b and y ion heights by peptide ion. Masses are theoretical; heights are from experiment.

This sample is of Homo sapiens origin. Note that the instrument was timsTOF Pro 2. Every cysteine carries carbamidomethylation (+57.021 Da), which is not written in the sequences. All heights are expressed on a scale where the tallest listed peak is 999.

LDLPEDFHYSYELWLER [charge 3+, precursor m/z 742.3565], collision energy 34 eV
mass=342.20, height=592 b3
mass=417.25, height=555 y3
mass=439.26, height=364 b4
mass=504.76, height=55 y7++
mass=603.32, height=370 y4
mass=716.41, height=999 y5
mass=755.33, height=623 b12++
mass=771.87, height=493 y11++
mass=829.39, height=493 y12++
mass=893.91, height=438 y13++
mass=942.43, height=801 y14++
mass=967.45, height=185 b8
mass=998.98, height=734 y15++
mass=1056.49, height=617 y16++
mass=1095.55, height=321 y8
mass=1395.67, height=438 y10
mass=1509.65, height=296 b12

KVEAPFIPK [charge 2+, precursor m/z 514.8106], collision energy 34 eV
mass=244.17, height=559 y2
mass=357.25, height=609 y3
mass=428.25, height=432 b4
mass=504.32, height=213 y4
mass=525.30, height=617 b5
mass=601.37, height=482 y5
mass=672.37, height=999 b6
mass=672.41, height=567 y6
mass=785.46, height=772 b7
mass=801.45, height=758 y7
mass=900.52, height=765 y8

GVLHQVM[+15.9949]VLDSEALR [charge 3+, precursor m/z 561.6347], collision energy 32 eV
mass=288.20, height=181 y2
mass=359.24, height=381 y3
mass=391.20, height=250 b7++
mass=407.24, height=153 b4
mass=488.28, height=575 y4
mass=525.27, height=125 y9++
mass=535.30, height=82 b5
mass=575.31, height=189 y5
mass=634.37, height=268 b6
mass=638.83, height=174 y11++
mass=690.34, height=999 y6
mass=707.36, height=194 y12++
mass=781.40, height=460 b7
mass=803.43, height=307 y7
mass=880.47, height=284 b8
mass=902.49, height=501 y8
mass=993.55, height=138 b9

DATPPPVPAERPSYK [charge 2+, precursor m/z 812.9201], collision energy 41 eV
mass=288.12, height=433 b3
mass=482.22, height=999 b5
mass=650.36, height=63 y5
mass=678.35, height=349 b7
mass=779.40, height=196 y6
mass=947.49, height=342 y8
mass=1046.56, height=440 y9
mass=1143.62, height=650 y10
mass=1240.67, height=405 y11
mass=1337.72, height=259 y12

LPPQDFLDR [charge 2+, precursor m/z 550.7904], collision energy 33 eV
mass=290.15, height=292 y2
mass=403.23, height=366 y3
mass=550.30, height=178 y4
mass=665.33, height=195 y5
mass=793.38, height=230 y6
mass=890.44, height=999 y7
mass=987.49, height=212 y8

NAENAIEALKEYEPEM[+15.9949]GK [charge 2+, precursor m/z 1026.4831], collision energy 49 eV
mass=351.17, height=311 y3
mass=500.21, height=999 b5
mass=577.27, height=584 y5
mass=613.29, height=532 b6
mass=706.31, height=227 y6
mass=742.34, height=331 b7
mass=813.37, height=402 b8
mass=926.46, height=331 b9
mass=998.41, height=772 y8
mass=1126.51, height=376 y9
mass=1183.60, height=474 b11
mass=1239.59, height=169 y10
mass=1310.63, height=58 y11
mass=1439.67, height=240 y12
mass=1475.70, height=208 b13
mass=1552.76, height=136 y13

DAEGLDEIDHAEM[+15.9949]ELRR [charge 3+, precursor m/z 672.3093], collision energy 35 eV
mass=316.11, height=260 b3
mass=373.14, height=305 b4
mass=486.22, height=240 b5
mass=529.26, height=386 y8++
mass=586.78, height=345 y9++
mass=643.32, height=374 y10++
mass=707.84, height=288 y11++
mass=730.29, height=264 b7
mass=765.35, height=658 y12++
mass=821.90, height=366 y13++
mass=850.41, height=999 y14++
mass=914.93, height=394 y15++
mass=920.46, height=171 y7
mass=920.90, height=199 b16++
mass=958.40, height=97 b9
mass=1057.52, height=179 y8
mass=1166.50, height=138 b11
mass=1295.54, height=162 b12

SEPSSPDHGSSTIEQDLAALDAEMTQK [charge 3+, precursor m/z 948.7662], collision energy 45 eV
mass=707.34, height=360 y6
mass=822.37, height=169 y7
mass=827.84, height=999 b16++
mass=884.39, height=507 b17++
mass=935.45, height=397 y8
mass=1006.49, height=154 y9
mass=1077.52, height=360 y10
mass=1285.56, height=389 b25++